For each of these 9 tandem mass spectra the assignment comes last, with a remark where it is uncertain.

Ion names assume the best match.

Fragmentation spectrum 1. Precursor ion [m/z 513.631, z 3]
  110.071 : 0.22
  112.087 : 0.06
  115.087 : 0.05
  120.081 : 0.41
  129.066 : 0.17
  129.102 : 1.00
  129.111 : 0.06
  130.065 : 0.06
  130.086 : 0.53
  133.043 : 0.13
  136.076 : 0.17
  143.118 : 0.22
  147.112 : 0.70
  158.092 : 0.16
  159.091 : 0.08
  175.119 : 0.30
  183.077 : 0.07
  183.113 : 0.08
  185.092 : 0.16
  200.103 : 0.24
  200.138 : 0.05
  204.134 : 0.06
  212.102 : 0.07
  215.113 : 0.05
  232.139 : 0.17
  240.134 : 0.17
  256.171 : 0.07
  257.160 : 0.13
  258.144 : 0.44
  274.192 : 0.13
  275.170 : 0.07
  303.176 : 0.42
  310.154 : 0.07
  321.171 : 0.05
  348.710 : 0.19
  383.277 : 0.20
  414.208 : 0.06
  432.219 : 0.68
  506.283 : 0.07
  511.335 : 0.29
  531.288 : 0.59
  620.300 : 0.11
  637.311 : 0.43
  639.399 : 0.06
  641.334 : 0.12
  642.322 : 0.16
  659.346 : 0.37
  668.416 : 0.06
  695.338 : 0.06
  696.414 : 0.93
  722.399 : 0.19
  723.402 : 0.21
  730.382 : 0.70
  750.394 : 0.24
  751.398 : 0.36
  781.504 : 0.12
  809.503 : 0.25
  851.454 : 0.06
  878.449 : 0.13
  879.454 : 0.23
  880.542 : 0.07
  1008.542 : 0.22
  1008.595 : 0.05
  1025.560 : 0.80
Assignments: y1 (175.119) | y2 (232.139) | y3 (303.176) | y4 (432.219) | y5 (531.288) | y6 (659.346) | y7 (730.382) | b3 (383.277) | b4 (511.335) | b4++ (256.171) | b5 (639.399) | b6 (696.414) | b6++ (348.710) | b7 (809.503) | b8 (880.542) | b9 (1008.595) | y1-NH3 (158.092) | y2-NH3 (215.113) | y4-H2O (414.208) | y6-H2O (641.334) | y6-NH3 (642.322) | y6-H2O++ (321.171) | a1 (129.111) | a6 (668.416) | a7 (781.504) | int AG (129.066) | int AQ (200.103) | immonium R-NH3 (112.087)
Proposed peptide: RLLQQGLAQVEAGR - confident
Modified residues: none
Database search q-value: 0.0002

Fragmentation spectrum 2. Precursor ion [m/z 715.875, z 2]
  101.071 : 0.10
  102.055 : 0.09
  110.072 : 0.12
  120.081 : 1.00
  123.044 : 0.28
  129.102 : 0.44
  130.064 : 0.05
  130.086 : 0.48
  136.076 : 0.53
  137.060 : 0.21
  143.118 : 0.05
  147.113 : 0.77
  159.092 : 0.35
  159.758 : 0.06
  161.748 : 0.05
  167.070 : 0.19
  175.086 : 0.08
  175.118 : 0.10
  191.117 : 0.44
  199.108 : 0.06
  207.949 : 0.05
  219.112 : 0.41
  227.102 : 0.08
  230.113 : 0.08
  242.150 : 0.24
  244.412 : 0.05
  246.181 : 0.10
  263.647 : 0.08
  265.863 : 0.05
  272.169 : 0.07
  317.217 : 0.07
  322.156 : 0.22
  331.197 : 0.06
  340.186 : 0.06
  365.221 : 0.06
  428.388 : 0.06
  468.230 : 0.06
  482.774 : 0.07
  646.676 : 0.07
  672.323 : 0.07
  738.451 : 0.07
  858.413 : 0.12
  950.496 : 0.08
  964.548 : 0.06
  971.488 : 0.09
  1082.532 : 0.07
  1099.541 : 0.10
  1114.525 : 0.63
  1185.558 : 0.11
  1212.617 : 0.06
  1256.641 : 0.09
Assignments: y1 (147.113) | y2 (246.181) | y3 (317.217) | y6 (672.323) | y7 (858.413) | y8 (971.488) | y9 (1099.541) | y10 (1212.617) | b2 (219.112) | b9 (1114.525) | b10 (1185.558) | y1-H2O (129.102) | y1-NH3 (130.086) | y9-NH3 (1082.532) | a2 (191.117) | int IQ (242.150) | immonium Q (101.071) | immonium F (120.081) | immonium W (159.092)
Proposed peptide: AFIQLWAFDAVK with a sodium ion in place of a proton (+21.982 Da); the site is not settled - fairly confident

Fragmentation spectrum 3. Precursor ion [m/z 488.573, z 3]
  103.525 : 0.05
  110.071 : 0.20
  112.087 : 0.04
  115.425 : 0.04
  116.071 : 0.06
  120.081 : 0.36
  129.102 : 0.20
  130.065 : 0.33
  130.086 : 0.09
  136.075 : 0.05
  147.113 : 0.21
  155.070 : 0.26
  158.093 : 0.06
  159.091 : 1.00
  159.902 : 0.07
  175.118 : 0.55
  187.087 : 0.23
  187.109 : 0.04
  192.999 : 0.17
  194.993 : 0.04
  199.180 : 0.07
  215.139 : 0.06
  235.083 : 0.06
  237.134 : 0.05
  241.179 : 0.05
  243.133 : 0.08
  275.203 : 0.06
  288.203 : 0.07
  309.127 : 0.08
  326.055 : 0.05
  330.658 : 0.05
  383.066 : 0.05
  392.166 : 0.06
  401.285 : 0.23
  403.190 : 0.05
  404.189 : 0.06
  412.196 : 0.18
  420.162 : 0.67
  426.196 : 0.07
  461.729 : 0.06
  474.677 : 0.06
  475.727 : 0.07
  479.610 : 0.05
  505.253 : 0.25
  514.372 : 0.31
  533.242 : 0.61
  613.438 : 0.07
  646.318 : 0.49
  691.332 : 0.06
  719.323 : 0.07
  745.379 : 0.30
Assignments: y1 (175.118) | y3 (404.189) | y5 (646.318) | y6 (745.379) | b2 (235.083) | b4 (420.162) | b5 (533.242) | b6 (719.323) | y1-NH3 (158.093) | a4 (392.166) | a5 (505.253) | a6 (691.332) | int LE-CO (215.139) | int LE (243.133) | immonium H (110.071) | immonium R-NH3 (112.087) | immonium W (159.091)
Proposed peptide: HN(-nh3)GQIWVLENDR - doubtful; or HNGQ(-nh3)IWVLENDR - doubtful
Too few site-determining ions to place the modification firmly.

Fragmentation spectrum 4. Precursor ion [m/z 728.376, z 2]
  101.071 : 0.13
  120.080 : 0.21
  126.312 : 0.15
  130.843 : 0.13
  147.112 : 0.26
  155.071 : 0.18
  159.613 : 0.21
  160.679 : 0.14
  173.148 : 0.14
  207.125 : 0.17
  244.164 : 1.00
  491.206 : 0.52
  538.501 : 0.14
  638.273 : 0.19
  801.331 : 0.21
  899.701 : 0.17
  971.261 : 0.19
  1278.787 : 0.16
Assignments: y1 (147.112) | y2 (244.164) | b4 (491.206) | b5 (638.273) | b6 (801.331) | immonium Q (101.071) | immonium F (120.080)
Proposed peptide: C(pyrocam)LPHFYIIGQPK - doubtful

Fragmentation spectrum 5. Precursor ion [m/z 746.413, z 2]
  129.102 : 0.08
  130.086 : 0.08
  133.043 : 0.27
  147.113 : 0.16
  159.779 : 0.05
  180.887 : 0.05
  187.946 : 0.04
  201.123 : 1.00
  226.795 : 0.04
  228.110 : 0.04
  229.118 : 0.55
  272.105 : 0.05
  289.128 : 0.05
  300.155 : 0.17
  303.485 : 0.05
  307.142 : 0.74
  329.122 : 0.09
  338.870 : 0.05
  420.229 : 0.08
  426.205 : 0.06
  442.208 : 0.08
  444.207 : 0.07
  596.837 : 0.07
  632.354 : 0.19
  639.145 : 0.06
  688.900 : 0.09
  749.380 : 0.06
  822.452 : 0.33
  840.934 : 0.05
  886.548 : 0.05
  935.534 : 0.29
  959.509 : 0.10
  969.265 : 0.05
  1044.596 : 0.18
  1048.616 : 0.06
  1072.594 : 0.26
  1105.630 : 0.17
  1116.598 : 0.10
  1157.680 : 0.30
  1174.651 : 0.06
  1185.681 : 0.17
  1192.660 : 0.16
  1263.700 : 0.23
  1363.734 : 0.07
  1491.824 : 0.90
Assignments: none
Proposed peptide: unassigned

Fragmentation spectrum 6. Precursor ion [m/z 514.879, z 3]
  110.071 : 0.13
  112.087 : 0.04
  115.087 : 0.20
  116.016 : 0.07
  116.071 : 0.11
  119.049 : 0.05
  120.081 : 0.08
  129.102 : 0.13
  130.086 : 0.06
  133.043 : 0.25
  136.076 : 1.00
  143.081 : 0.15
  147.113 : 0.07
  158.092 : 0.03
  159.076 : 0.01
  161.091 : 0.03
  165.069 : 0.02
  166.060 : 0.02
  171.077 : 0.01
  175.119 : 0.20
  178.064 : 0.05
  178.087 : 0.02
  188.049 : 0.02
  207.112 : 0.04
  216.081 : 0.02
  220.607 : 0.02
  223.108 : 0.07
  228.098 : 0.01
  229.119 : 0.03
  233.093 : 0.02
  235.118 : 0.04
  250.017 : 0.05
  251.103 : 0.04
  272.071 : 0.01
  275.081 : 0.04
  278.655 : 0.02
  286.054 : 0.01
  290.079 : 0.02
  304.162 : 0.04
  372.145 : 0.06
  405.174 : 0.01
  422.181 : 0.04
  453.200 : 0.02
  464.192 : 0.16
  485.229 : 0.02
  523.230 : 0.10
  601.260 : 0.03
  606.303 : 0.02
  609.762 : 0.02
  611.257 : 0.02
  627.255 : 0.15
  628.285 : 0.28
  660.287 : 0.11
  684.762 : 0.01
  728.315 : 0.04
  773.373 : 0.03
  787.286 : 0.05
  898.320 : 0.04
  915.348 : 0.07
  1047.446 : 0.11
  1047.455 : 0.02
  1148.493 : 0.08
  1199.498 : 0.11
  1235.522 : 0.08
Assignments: y1 (175.119) | y2 (304.162) | y3 (464.192) | y4 (627.255) | y5 (787.286) | y6 (915.348) | b5 (628.285) | b10++ (684.762) | y1-NH3 (158.092) | y6-NH3 (898.320) | b5-NH3 (611.257) | int C(cam)E-H2O (272.071) | int C(cam)E (290.079) | immonium R-NH3 (112.087) | immonium C(cam) (133.043) | immonium Y (136.076)
Proposed peptide: M(ox)NRLD(-h2o)QC(cam)YC(cam)ER - fairly confident
Modified residues: oxidation on M1, dehydration on D5, carbamidomethylation on C7 and carbamidomethylation on C9
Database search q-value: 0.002

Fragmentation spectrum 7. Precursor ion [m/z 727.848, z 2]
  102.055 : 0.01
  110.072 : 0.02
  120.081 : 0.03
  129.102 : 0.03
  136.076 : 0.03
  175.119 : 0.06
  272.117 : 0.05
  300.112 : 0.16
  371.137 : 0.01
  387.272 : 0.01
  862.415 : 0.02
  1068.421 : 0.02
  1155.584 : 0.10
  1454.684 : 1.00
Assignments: y1 (175.119) | y3 (387.272) | y7 (862.415) | y10 (1155.584) | b2 (300.112) | b9 (1068.421) | a2 (272.117) | precursor (1454.684) | immonium E (102.055)
Proposed peptide: C(pyrocam)RPPVGC(cam)EELVR - tentative

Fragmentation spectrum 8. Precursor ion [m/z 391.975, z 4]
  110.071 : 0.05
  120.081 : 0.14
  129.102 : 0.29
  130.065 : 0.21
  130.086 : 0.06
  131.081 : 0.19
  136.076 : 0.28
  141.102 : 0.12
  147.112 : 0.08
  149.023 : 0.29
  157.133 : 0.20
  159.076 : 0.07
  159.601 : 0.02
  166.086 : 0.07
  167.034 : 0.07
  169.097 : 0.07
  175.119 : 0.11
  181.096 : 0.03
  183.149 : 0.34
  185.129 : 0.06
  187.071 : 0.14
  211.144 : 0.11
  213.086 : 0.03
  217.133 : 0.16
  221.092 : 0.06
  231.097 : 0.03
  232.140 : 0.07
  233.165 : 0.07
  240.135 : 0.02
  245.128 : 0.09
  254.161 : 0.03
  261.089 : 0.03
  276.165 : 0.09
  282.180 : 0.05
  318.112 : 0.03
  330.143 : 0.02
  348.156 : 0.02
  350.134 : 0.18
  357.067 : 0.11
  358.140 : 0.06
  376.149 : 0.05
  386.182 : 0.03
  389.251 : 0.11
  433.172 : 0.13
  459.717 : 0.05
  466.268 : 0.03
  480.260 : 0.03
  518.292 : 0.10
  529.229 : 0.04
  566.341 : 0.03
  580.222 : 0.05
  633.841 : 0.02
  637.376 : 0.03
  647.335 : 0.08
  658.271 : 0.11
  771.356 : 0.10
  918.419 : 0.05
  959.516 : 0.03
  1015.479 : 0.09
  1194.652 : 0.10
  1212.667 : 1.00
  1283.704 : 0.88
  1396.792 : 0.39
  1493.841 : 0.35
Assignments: y1 (175.119) | y2 (276.165) | y3 (389.251) | y4 (518.292) | y5 (647.335) | y8 (959.516) | y8++ (480.260) | y10 (1212.667) | y11 (1283.704) | y12 (1396.792) | y12+++ (466.268) | y13 (1493.841) | b2 (169.097) | b3 (282.180) | y10-H2O (1194.652) | y11-NH3++ (633.841) | a2 (141.102) | int LA-CO (157.133) | int PL-CO (183.149) | int LA (185.129) | int PL (211.144) | int PR (254.161) | int PRPSK (566.341)
Proposed peptide: APLAPRPSKEELTR - confident
Modified residues: none
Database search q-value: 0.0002

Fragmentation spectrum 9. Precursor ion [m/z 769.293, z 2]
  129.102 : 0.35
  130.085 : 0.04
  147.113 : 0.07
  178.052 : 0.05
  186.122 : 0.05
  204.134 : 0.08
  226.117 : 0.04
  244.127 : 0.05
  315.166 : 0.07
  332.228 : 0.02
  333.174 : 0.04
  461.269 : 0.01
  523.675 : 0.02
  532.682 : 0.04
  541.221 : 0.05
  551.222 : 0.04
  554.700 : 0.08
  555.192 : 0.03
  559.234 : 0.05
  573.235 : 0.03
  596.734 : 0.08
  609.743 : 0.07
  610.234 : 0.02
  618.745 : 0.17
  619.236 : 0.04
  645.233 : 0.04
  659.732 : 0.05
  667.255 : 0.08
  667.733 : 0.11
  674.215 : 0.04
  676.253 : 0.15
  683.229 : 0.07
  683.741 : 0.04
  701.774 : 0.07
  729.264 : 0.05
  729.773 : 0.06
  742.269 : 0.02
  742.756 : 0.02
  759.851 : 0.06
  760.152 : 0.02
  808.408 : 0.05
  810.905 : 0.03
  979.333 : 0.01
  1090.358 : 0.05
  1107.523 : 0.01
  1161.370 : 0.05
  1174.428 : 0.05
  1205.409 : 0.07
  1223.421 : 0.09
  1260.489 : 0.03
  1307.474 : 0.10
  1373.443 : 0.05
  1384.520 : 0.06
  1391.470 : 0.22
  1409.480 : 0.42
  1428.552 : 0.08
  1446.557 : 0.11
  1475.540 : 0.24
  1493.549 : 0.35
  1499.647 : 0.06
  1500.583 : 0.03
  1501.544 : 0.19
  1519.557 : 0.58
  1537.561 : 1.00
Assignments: y1 (147.113) | y2 (204.134) | y3 (333.174) | y9++ (554.700) | y10++ (618.745) | y11++ (676.253) | b5 (559.234) | b10 (1205.409) | b11++ (667.733) | b12 (1391.470) | y1-H2O (129.102) | y1-NH3 (130.085) | y2-H2O (186.122) | y3-H2O (315.166) | y10-H2O++ (609.743) | y10-NH3++ (610.234) | y11-H2O++ (667.255) | b5-H2O (541.221) | b12-H2O (1373.443)
Proposed peptide: ADDKETC(cam)FAEEGK with a calcium ion in place of two protons (+37.947 Da); the site is not settled - fairly confident

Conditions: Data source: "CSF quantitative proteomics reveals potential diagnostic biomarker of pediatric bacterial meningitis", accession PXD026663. organism=Homo sapiens. The protease used was trypsin. Data were collected on Q Exactive. Where isotope peaks gave a fragment's charge, it was converted to its singly charged m/z.